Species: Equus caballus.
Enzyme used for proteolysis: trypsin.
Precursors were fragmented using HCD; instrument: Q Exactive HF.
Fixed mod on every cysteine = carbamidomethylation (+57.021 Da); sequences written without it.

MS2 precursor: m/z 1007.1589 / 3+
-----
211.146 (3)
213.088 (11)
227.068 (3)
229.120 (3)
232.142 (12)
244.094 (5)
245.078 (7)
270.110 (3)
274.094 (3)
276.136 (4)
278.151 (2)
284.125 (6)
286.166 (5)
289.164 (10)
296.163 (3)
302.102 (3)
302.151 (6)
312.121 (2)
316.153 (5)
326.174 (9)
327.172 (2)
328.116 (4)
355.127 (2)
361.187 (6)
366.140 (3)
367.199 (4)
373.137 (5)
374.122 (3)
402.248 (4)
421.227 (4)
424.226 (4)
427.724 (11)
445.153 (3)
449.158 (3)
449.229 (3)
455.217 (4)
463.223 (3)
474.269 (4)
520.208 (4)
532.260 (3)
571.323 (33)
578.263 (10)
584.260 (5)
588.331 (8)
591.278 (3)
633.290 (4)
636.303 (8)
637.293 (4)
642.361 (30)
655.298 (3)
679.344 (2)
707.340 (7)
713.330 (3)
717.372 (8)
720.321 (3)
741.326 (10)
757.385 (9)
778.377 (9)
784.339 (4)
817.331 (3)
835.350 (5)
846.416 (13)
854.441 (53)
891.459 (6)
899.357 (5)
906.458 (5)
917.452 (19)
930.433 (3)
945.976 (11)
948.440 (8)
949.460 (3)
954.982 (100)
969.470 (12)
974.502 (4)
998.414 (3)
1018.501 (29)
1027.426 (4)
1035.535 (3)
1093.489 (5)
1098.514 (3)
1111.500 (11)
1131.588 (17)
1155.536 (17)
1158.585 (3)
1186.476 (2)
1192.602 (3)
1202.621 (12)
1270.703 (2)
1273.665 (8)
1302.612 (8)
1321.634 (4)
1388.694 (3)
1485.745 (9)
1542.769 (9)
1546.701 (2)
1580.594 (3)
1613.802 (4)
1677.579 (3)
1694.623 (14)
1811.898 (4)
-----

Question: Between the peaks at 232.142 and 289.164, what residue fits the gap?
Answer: Spacing 57.022 -> glycine (G), residue mass 57.021.

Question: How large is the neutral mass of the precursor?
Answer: 3018.455 Da [(m/z − 1.00728) × 3].

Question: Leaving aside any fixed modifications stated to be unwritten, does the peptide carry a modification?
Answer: No reportable modification.

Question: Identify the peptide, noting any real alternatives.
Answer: SDLFQEDLYPPTAGPDAALTAEEWLGGR [very high, 99%]

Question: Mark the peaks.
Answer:
- 232.142: y(2)
- 289.164: y(3)
- 402.248: y(4)
- 588.331: y(5)
- 717.372: y(6)
- 846.416: y(7)
- 917.452: y(8)
- 1018.501: y(9)
- 1131.588: y(10)
- 1202.621: y(11)
- 1273.665: y(12)
- 1388.694: y(13)
- 1485.745: y(14)
- 1542.769: y(15)
- 1613.802: y(16)
- 1811.898: y(18)
- 906.458: y(18)²⁺
- 954.982: y(19)²⁺
- 316.153: b(3)
- 463.223: b(4)
- 591.278: b(5)
- 720.321: b(6)
- 835.350: b(7)
- 948.440: b(8)
- 1111.500: b(9)
- 945.976: y(19)-H2O²⁺
- 817.331: b(7)-H2O
- 930.433: b(8)-H2O
- 1093.489: b(9)-H2O
- 213.088: int. PD
- 227.068: int. ED-H2O
- 229.120: int. DL
- 245.078: int. ED
- 270.110: int. GPD
- 276.136: int. FQ
- 278.151: int. PPT-H2O
- 284.125: int. PDA
- 296.163: int. PPT
- 355.127: int. QED-H2O
- 367.199: int. PPTA
- 373.137: int. QED
- 520.208: int. FQED

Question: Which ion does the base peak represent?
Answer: At m/z 954.982: y(19)²⁺, corresponding to the last 19 residues (PPTAGPDAALTAEEWLGGR), charge 2+.

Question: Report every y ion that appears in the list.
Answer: y2, y3, y4, y5, y6, y7, y8, y9, y10, y11, y12, y13, y14, y15, y16, y18 and y19.

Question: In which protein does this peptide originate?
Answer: Coronin (CORO1A, F6Q6X3), residues 321 to 348.